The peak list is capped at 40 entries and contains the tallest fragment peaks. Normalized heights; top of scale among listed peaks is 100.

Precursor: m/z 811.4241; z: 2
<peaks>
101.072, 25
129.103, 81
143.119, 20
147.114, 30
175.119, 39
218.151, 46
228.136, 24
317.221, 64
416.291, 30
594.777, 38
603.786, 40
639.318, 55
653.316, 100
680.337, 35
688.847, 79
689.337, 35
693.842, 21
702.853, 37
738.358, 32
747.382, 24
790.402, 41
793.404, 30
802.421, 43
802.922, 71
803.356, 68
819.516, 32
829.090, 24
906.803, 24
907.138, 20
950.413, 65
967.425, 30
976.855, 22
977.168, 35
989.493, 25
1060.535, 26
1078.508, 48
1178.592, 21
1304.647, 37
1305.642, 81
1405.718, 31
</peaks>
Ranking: {"RDTWEDFKQVVAK": "99%"}
Error: +4.7 ppm
Matched intensity: 56%
Backbone bonds with an ion: 7 of 12
Observed mass: 1620.834 Da
Stretches of unproven order: R1-D6
Fragment annotation: 101.072 is immonium Q; 129.103 is y1-H2O; 147.114 is y1; 218.151 is y2; 228.136 is int(QV); 317.221 is y3; 416.291 is y4; 594.777 is b9-H2O^2; 603.786 is b9^2; 653.316 is b10^2; 693.842 is b11-H2O^2; 702.853 is b11^2; 738.358 is b12^2; 802.421 is precursor-H2O^2; 802.922 is precursor-NH3^2; 819.516 is y7; 950.413 is b7; 1078.508 is b8; 1305.642 is b10

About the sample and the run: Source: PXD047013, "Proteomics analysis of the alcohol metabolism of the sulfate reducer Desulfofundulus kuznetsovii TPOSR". The biological source of the sample is Desulfofundulus sp. TPOSR. The enzyme used for digestion was trypsin. Run on Orbitrap Exploris 480, fragmented with HCD.